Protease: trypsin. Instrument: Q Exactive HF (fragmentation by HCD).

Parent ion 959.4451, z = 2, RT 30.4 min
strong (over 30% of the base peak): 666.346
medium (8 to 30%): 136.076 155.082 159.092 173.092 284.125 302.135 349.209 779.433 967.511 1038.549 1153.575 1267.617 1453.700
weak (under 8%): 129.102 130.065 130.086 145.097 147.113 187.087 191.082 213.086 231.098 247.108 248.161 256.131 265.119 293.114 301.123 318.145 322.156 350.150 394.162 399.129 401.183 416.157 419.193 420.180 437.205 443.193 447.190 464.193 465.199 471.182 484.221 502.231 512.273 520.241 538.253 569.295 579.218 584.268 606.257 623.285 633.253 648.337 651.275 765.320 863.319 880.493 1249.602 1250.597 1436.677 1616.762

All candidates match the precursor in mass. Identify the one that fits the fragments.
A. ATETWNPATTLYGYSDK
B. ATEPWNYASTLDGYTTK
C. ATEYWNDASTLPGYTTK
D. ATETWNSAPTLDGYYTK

C
Compare the matched b and y ions: 4 for A, 8 for B, 18 for C and 5 for D.

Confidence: 99%
Annotated peaks:
y1-H2O: 129.102
y1-NH3: 130.086
imm(Y): 136.076
a2: 145.097
y1: 147.113
b2-H2O: 155.082
imm(W): 159.092
b2: 173.092
internal TE-H2O: 213.086
internal TE: 231.098
internal YT-H2O: 247.108
y2: 248.161
internal YT: 265.119
b3-H2O: 284.125
internal EY: 293.114
b3: 302.135
internal PGY: 318.145
internal YW-CO: 322.156
y3: 349.209
internal YW: 350.150
internal TEY: 394.162
internal WND: 416.157
internal PGYT: 419.193
a4: 437.205
b4-H2O: 447.190
internal YWN: 464.193
b4: 465.199
y4: 512.273
internal PGYTT: 520.241
y5: 569.295
internal YWND: 579.218
a5: 623.285
y6-H2O: 648.337
b5: 651.275
y6: 666.346
b6: 765.320
y7: 779.433
b7-NH3: 863.319
y9: 967.511
y10: 1038.549
y11: 1153.575
y12-H2O: 1249.602
y12-NH3: 1250.597
y12: 1267.617
y13-NH3: 1436.677
y13: 1453.700
y14: 1616.762